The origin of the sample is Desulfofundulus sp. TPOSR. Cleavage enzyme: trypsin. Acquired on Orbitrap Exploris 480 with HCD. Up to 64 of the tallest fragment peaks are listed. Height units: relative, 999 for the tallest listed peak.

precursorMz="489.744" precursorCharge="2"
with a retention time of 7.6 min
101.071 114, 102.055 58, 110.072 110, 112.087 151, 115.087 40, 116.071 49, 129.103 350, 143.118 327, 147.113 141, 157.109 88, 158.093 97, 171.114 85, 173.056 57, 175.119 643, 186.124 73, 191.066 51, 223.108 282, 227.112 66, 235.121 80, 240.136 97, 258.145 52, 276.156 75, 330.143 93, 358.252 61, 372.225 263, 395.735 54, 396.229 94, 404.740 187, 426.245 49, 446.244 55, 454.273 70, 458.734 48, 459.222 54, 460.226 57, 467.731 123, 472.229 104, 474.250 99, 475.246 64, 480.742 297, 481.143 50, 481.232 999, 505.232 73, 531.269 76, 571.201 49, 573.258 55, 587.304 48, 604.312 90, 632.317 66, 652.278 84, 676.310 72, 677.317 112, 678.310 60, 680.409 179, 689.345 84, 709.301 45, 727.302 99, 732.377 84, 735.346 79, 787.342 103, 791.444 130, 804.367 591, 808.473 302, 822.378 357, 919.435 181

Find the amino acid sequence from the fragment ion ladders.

Since the precursor at m/z 489.744 has charge 2+, its neutral mass is 977.473 Da.

y ions read from the C-terminal end; the starting point is water plus a proton (19.018):
y1 175.119: +156.101 = R
y ion 505.232: +330.113 = a gap, left open
y ion 604.312: +99.080 = V
y ion 735.346: +131.034 = M
y ion 822.378: +87.032 = S
MH+ exceeds the last y ion by 156.10, corresponding to R

Reading from the N-terminal end, the b series starts at a proton (1.007):
b ion 474.250: +473.243 = a gap, left open
b ion 531.269: +57.019 = G
b ion 632.317: +101.048 = T
b ion 689.345: +57.028 = G
b ion 804.367: +115.022 = D
Remainder from the last b ion to MH+ minus water: 156.10 = R

Match: RSMVGTGDR, calculated mass 977.471 Da.

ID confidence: 99%
Identified fragments: immonium R-NH3 = 112.087, y1-H2O = 157.109, y1-NH3 = 158.093, internal GD = 173.056, y1 = 175.119, b2-NH3 = 227.112, internal VGT-H2O = 240.136, internal VGT = 258.145, y3-NH3 = 330.143, b4 = 474.250, precursor-H2O++ = 480.742, precursor-NH3++ = 481.232, y5 = 505.232, b5 = 531.269, y6 = 604.312, b6 = 632.317, b7 = 689.345, y7 = 735.346, b8-NH3 = 787.342, b8 = 804.367, y8 = 822.378